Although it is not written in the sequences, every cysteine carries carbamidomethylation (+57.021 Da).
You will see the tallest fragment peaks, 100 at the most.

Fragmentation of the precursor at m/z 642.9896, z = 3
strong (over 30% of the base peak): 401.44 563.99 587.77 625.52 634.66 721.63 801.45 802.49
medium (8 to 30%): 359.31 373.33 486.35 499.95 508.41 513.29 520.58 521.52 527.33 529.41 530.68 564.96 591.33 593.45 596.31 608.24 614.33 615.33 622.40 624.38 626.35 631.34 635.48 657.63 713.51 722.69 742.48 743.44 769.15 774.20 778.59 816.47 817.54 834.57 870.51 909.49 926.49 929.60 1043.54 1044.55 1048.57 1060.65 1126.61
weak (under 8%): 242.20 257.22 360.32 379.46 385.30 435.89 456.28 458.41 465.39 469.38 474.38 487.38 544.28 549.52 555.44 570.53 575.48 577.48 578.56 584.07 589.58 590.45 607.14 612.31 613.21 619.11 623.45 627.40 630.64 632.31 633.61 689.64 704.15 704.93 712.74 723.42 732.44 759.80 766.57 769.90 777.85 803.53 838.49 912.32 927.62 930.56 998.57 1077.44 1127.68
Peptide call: MQIIQQQQQPETTPEK [firm]
Calculated mass: 1925.9517 Da | Matched intensity: 44% | Order not shown by the fragments: M1-Q2, P10-E11, P14-K16
Marked peaks:
b(2)-H2O: 242.20
y(3): 373.33
y(7)^2+: 401.44
y(8)^2+: 465.39
b(4)-NH3: 469.38
y(4): 474.38
b(4): 486.35
b(4) 13C: 487.38
b(8)^2+: 499.95
y(9)^2+: 529.41
b(9)^2+: 563.99
y(5): 575.48
y(10)^2+: 593.45
b(5)-H2O: 596.31
b(5): 614.33
b(5) 13C: 615.33
y(11)^2+: 657.63
y(12)^2+: 721.63
b(6): 742.48
b(13)-H2O^2+ or y(13)-H2O^2+: 769.15
y(7): 801.45
y(7) 13C: 802.49
b(14)-H2O^2+: 817.54
y(14)^2+: 834.57
b(7): 870.51
y(8): 929.60
y(8) 13C: 930.56
b(8): 998.57
b(9): 1126.61
b(9) 13C: 1127.68

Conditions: The sample under study is from Magallana gigas. Conditions of this sample: material: gill mitochondria; extract: phosphoprotein-enriched mitochondrial proteins. Peptides were produced with trypsin as the protease. MS2 resolution: low (0.5 m/z tolerance).